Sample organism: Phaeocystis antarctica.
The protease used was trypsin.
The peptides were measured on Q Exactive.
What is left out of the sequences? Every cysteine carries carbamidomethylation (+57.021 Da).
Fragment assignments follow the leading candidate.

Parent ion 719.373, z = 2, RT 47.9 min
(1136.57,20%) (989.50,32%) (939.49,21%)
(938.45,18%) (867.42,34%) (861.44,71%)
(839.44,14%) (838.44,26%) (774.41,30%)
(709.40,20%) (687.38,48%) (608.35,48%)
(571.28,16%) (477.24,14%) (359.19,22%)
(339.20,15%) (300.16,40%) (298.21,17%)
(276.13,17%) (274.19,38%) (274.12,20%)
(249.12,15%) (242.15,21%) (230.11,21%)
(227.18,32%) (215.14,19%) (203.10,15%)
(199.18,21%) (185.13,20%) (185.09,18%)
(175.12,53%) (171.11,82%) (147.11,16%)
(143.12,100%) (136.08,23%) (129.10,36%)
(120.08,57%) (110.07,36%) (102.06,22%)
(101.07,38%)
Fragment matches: 129.10 [y1-H2O], 867.42 [y9], 227.18 [b2], 359.19 [y3], 199.18 [a2], 938.45 [y10], 298.21 [b3], 147.11 [y1], 571.28 [y5]
Candidate sequences:
  LLAMAAPAGAPDPDK (90%)
PTMs: none
Chemical formula: C63H104N16O20S
Calculated monoisotopic mass: 1436.7334 Da
Intensity explained: 17%
Backbone bonds with an ion: 7 of 14
Source protein: Uncharacterized protein (PANT1444_LOCUS3472, A0A7S0E3T2)
Residues: 55-69
Species: Phaeocystis antarctica
Observed mass: 1436.731 Da
Residues whose order the peaks leave open: M4-A5, P7-A10, P11-D12, P13-D14